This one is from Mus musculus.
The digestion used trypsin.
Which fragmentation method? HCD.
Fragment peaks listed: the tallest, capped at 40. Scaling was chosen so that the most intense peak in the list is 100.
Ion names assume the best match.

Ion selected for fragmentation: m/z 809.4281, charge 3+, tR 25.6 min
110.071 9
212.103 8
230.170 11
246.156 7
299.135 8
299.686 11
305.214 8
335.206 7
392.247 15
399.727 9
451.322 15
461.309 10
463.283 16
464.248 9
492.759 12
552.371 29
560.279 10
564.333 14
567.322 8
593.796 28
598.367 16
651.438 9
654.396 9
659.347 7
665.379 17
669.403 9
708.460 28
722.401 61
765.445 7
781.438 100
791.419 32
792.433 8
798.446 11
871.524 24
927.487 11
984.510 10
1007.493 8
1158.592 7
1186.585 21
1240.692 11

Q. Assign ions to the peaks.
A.
451.322  y(1)
552.371  y(2)
651.438  y(3)
708.460  y(4)
871.524  y(5)
1240.692  y(9)
461.309  b(2)
598.367  b(3)
299.686  b(3)^2+
669.403  b(4)
335.206  b(4)^2+
798.446  b(5)
399.727  b(5)^2+
927.487  b(6)
464.248  b(6)^2+
984.510  b(7)
492.759  b(7)^2+
1186.585  b(8)
593.796  b(8)^2+
1158.592  a(8)
212.103  PN internal
299.135  PNS internal
110.071  imm. H
305.214  tag ion

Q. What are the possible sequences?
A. (+304.21)-GVHAEEGW(+15.99)PNSAYGVTK(+304.21) 90%

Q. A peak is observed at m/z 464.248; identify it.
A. Identity of m/z 464.248: b(6)^2+ - the first 6 residues (GVHAEE), charge 2+.

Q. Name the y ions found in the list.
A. y1, y2, y3, y4, y5 and y9.